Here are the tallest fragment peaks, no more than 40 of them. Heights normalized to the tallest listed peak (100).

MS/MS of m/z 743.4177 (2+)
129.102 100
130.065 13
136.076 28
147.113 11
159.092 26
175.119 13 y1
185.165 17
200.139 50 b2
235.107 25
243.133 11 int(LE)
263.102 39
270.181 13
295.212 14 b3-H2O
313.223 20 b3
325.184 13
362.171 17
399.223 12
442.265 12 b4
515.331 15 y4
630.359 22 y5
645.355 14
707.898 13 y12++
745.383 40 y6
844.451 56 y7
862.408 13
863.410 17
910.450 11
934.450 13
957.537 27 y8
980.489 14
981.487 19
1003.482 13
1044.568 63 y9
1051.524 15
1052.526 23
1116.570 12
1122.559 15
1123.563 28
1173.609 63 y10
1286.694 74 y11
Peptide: AKLESLVDDLVQR (prob. 99%)
Mods: none
Formula: C64H112N18O22
Monoisotopic mass: 1484.8199 Da
Precursor error: +0.7 ppm
Backbone bonds with an ion: 10 of 12
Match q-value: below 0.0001
Order not fixed by the main ion series: L10-Q12

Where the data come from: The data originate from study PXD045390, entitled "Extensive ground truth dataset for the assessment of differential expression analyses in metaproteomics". The proteins were cleaved with trypsin. Instrument: Orbitrap Exploris 480, HCD.